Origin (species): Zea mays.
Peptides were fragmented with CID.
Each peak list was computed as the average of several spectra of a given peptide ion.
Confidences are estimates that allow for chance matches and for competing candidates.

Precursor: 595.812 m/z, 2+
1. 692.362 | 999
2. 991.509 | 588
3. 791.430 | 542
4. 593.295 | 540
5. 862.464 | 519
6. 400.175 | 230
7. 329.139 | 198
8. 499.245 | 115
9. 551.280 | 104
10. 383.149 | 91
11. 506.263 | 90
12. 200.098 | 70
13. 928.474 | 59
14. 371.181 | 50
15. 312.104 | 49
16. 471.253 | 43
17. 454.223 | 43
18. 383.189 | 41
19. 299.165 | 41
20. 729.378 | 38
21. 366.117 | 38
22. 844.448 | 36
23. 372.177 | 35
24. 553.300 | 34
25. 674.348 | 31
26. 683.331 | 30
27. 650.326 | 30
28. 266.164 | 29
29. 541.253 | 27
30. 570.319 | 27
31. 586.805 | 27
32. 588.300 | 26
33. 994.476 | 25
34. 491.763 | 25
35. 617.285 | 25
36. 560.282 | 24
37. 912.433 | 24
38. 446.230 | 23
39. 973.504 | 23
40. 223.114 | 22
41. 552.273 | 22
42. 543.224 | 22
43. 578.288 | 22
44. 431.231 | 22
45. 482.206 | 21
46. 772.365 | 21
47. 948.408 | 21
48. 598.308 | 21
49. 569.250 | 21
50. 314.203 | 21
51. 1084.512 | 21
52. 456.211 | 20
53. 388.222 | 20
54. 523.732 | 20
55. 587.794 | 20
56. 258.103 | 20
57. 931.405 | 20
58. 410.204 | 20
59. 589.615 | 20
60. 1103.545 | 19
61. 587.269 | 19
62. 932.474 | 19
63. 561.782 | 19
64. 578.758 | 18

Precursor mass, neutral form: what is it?
Computed: 1189.609 Da. Method: (m/z − 1.00728) × 2.

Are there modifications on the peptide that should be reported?
No, none to report.

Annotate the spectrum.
{"y4": 506.263, "y5": 593.295, "y6": 692.362, "y7": 791.430, "y8": 862.464, "y9": 991.509, "y10^2": 560.282, "b2": 200.098, "b3": 329.139, "b4": 400.175, "b5": 499.245, "b6": 598.308, "b8": 772.365, "b9": 928.474, "y6-H2O": 674.348, "y8-H2O": 844.448, "y9-H2O": 973.504, "y10-H2O^2": 551.280, "b4-NH3": 383.149, "b5-NH3": 482.206, "a4": 372.177, "a5": 471.253, "a6": 570.319, "precursor-H2O^2": 586.805, "QE internal": 258.103}

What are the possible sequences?
1) AQEAVVSSRPF | secure, 99%

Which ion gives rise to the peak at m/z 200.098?
The peak at m/z 200.098 is b2: the first 2 residues (AQ), charge 1+.

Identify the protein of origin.
ATP synthase subunit gamma, chloroplastic (P0C1M0), residues 69 to 79.

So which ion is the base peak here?
The ion observed at m/z 692.362 is y6. It represents the last 6 residues (VSSRPF), charge 1+.